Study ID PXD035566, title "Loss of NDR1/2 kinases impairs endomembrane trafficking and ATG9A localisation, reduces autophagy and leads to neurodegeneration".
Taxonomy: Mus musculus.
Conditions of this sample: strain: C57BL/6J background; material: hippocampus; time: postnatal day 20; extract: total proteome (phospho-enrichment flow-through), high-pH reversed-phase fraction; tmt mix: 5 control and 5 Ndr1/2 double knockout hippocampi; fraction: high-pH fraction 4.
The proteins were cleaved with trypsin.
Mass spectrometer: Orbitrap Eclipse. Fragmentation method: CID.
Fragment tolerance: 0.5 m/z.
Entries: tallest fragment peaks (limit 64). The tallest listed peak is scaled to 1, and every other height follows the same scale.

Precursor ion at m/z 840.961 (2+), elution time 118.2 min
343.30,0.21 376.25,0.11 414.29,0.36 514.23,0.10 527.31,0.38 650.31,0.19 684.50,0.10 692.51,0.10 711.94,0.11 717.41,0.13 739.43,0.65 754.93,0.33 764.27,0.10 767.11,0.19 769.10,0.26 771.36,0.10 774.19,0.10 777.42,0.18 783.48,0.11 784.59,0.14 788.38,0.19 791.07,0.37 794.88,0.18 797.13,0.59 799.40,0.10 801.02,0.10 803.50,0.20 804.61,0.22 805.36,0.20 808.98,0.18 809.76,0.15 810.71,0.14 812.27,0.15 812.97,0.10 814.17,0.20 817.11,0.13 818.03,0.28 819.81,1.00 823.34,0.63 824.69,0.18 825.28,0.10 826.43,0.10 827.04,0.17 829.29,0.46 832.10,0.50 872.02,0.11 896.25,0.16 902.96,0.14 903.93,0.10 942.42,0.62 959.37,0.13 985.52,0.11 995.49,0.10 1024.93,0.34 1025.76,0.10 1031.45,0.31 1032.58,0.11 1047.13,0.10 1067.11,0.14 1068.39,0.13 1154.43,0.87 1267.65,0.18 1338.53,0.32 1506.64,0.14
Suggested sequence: [TMT6plex]-LALPDYEYLAQR (secure)
PTMs: a TMT 6/10/11-plex tag on the N-terminus | Elemental formula: C75[13C]4H122N17[15N]O22 | Calculated monoisotopic mass: 1679.9086 Da | From protein: Centriolar satellite-associated tubulin polyglutamylase complex regulator 1 (Cstpp1, Q8BHR8) | Protein positions: 7-18 | Organism: Mus musculus | Measured neutral mass: 1679.907 Da
Peak labels:
m/z 650.31: y5
m/z 942.42: y7
m/z 1154.43: y9
m/z 1267.65: y10
m/z 1338.53: y11
m/z 343.30: b1
m/z 414.29: b2
m/z 527.31: b3
m/z 739.43: b5
m/z 1031.45: b7
m/z 1506.64: b11
m/z 832.10: precursor-H2O^2
m/z 1032.58: b7+i